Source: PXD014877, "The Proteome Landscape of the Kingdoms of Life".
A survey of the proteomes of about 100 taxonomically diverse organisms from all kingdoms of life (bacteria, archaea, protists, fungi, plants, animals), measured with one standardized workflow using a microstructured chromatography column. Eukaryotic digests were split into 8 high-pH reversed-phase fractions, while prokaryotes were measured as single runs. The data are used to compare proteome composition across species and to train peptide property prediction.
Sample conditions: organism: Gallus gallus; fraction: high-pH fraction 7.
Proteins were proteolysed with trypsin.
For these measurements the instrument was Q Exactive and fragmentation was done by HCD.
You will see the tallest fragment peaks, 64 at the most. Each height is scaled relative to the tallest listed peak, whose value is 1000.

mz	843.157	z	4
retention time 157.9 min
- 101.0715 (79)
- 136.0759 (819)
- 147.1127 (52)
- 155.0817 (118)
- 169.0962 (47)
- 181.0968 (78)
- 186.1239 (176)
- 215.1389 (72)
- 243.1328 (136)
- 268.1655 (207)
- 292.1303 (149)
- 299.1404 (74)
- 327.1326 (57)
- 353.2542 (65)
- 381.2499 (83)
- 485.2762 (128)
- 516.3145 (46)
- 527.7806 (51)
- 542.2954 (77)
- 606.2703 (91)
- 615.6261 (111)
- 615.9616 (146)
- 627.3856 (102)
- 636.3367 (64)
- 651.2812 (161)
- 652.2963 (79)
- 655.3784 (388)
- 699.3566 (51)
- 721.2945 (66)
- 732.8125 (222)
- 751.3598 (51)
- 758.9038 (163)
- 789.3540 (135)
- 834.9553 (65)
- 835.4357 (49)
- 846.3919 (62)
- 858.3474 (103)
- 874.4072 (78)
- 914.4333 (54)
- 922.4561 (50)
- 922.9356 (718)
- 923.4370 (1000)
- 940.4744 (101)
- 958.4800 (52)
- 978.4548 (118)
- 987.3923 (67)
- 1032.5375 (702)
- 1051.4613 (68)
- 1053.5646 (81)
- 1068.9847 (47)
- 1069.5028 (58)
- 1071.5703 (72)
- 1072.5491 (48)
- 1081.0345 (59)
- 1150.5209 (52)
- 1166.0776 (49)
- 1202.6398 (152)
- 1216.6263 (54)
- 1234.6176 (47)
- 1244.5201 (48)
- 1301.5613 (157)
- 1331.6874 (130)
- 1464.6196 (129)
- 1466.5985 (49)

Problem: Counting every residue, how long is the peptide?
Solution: 30 amino acid residues.

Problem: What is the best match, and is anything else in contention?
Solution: IEINQTGTTLYYQPGLLYGGSLEHDC(cam)SPSR (firm)

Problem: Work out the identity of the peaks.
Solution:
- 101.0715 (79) imm. Q
- 136.0759 (819) imm. Y
- 147.1127 (52) unassigned
- 155.0817 (118) int. PG
- 169.0962 (47) unassigned
- 181.0968 (78) unassigned
- 186.1239 (176) unassigned
- 215.1389 (72) a2
- 243.1328 (136) b2
- 268.1655 (207) int. PGL
- 292.1303 (149) int. YQ
- 299.1404 (74) int. YY-28
- 327.1326 (57) int. YY
- 353.2542 (65) unassigned
- 381.2499 (83) int. PGLL
- 485.2762 (128) unassigned
- 516.3145 (46) unassigned
- 527.7806 (51) unassigned
- 542.2954 (77) unassigned
- 606.2703 (91) y5
- 615.6261 (111) y17^3
- 615.9616 (146) y17^3 iso1
- 627.3856 (102) unassigned
- 636.3367 (64) unassigned
- 651.2812 (161) y12^2
- 652.2963 (79) unassigned
- 655.3784 (388) unassigned
- 699.3566 (51) b6
- 721.2945 (66) y6
- 732.8125 (222) y13^2
- 751.3598 (51) unassigned
- 758.9038 (163) unassigned
- 789.3540 (135) y14^2
- 834.9553 (65) unassigned
- 835.4357 (49) unassigned
- 846.3919 (62) unassigned
- 858.3474 (103) y7
- 874.4072 (78) y16^2
- 914.4333 (54) y17-17^2
- 922.4561 (50) unassigned
- 922.9356 (718) y17^2
- 923.4370 (1000) y17^2 iso1
- 940.4744 (101) b9-18
- 958.4800 (52) b9
- 978.4548 (118) y18-17^2
- 987.3923 (67) y8
- 1032.5375 (702) unassigned
- 1051.4613 (68) unassigned
- 1053.5646 (81) b10-18
- 1068.9847 (47) unassigned
- 1069.5028 (58) unassigned
- 1071.5703 (72) b10
- 1072.5491 (48) unassigned
- 1081.0345 (59) unassigned
- 1150.5209 (52) unassigned
- 1166.0776 (49) unassigned
- 1202.6398 (152) unassigned
- 1216.6263 (54) b11-18
- 1234.6176 (47) b11
- 1244.5201 (48) y11
- 1301.5613 (157) y12
- 1331.6874 (130) unassigned
- 1464.6196 (129) y13
- 1466.5985 (49) unassigned